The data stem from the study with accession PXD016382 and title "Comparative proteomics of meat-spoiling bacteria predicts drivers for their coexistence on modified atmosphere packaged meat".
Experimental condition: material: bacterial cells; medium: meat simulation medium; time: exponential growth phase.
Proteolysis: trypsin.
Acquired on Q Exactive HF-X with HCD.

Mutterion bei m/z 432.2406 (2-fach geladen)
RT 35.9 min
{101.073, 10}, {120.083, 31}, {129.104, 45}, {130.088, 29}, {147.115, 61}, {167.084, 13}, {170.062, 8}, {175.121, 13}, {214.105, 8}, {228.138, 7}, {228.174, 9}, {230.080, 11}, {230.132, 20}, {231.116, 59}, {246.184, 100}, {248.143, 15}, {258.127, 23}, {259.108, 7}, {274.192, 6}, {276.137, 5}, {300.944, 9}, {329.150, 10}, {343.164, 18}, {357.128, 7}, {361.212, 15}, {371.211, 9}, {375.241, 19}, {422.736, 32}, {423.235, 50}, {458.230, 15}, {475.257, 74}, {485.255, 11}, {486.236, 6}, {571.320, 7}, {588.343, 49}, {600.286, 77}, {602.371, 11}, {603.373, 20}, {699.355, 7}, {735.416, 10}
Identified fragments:
y1: 147.12
y2: 246.18
y3: 361.21
y4: 475.26
y5: 588.34
y6: 735.42
b2: 276.14
y1-H2O: 129.10
y1-NH3: 130.09
y2-H2O: 228.17
y4-NH3: 458.23
y5-NH3: 571.32
b2-H2O: 258.13
b2-NH3: 259.11
b3-H2O: 371.21
b4-H2O: 485.26
b4-NH3: 486.24
b5-H2O: 600.29
b6-H2O: 699.36
a1: 101.07
a2: 248.14
precursor-H2O²⁺: 423.24
IN internal: 228.14
ND internal: 230.08
NDV internal: 329.15
IND internal: 343.16
imm(F): 120.08
Candidate: QFINDVK, probability 0.99
Matched intensity: 76%
Bond coverage: 6 of 6
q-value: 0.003
Order not fixed by the main ion series: none